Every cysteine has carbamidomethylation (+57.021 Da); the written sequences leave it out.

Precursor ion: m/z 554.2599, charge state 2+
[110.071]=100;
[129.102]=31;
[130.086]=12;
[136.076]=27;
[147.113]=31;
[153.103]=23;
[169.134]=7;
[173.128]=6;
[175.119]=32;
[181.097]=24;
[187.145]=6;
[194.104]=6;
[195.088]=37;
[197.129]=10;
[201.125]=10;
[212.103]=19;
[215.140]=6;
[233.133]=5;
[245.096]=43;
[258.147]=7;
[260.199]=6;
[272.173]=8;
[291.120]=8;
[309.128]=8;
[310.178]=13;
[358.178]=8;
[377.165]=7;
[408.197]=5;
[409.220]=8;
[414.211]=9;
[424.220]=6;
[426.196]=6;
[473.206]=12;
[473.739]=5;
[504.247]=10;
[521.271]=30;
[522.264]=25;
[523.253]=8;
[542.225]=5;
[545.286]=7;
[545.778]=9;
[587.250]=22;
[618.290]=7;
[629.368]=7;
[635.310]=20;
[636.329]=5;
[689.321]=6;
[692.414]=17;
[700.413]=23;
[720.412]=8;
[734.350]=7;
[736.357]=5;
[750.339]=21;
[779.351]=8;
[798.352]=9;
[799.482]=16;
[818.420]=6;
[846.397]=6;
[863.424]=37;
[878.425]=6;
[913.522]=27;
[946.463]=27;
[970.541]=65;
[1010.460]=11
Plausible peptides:
* PM[Oxidation]IDNPNYK - 90%
* P[Oxidation]MIDNPNYK - 10%
These differ only in where the modification sits.
Formula: C48H74N12O16S
Calculated mass: 1106.5066 Da
Precursor error: -1.3 ppm
Bond coverage: 8 of 8
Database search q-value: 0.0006
Organism: Bos taurus
Measured neutral mass: 1106.505 Da
Order not fixed by the main ion series: none
Marked peaks for the first candidate: 147.113 = y1, 310.178 = y2, 424.220 = y3, 521.271 = y4, 635.310 = y5, 750.339 = y6, 863.424 = y7, 1010.460 = y8, 245.096 = b2, 358.178 = b3, 473.206 = b4, 587.250 = b5, 798.352 = b7, 129.102 = y1-H2O, 130.086 = y1-NH3, 504.247 = y4-NH3, 618.290 = y5-NH3, 846.397 = y7-NH3, 946.463 = y8-CH4SO, 181.097 = b2-CH4SO, 523.253 = b5-CH4SO, 734.350 = b7-CH4SO, 522.264 = p-CH4SO++, 136.076 = immonium Y

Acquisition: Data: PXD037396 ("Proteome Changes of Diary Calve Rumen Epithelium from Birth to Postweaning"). The biological material was derived from Bos taurus. Experimental condition: strain: Holstein; material: rumen epithelium. enzyme=trypsin. Peptides were fragmented with HCD and the spectra were recorded on Q Exactive HF.